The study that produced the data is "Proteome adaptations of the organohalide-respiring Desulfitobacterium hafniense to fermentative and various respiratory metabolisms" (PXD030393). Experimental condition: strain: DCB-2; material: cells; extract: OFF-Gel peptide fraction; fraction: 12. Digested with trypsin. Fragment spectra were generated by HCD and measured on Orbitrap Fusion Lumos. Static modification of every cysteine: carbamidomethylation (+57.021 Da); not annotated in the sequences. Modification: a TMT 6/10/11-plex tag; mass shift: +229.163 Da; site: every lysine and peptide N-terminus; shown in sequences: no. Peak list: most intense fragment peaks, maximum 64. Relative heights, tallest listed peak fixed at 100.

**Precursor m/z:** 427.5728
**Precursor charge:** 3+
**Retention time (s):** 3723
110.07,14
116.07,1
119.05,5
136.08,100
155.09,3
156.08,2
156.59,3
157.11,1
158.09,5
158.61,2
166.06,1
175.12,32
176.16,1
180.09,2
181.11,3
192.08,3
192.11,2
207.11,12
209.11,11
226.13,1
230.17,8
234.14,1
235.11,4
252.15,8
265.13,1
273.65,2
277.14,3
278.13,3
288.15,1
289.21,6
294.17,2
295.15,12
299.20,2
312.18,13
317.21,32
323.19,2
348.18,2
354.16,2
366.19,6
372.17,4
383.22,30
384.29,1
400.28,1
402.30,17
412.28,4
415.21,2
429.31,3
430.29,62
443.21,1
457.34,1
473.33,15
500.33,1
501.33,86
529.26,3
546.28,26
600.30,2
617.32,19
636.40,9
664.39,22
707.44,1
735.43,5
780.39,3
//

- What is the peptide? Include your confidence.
  SLAYAYAHR
Estimated confidence: confident

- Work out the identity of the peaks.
  imm(H) (110.07), imm(Y) (136.08), y2^2 (156.59), y1-H2O (157.11), y1-NH3 (158.09), y1 (175.12), AH-CO internal (181.11), y3^2 (192.11), AY-CO internal (207.11), AH internal (209.11), whole tag (230.17), AY internal (235.11), y4-NH3^2 (265.13), y4^2 (273.65), a1 (289.21), y2-H2O (294.17), y2-NH3 (295.15), y2 (312.18), b1 (317.21), y3-NH3 (366.19), YAH internal (372.17), y3 (383.22), a2 (402.30), b2-H2O (412.28), b2 (430.29), AYAH internal (443.21), a3 (473.33), b3 (501.33), y4-NH3 (529.26), y4 (546.28), y5-NH3 (600.30), y5 (617.32), a4 (636.40), b4 (664.39), a5 (707.44), b5 (735.43), y6 (780.39)

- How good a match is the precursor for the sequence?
  The deviation from the calculated m/z of 427.5698 is +7.0 ppm.

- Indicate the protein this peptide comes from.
  Large ribosomal subunit protein bL20 (rplT, B8FZK2), residues 42 to 50.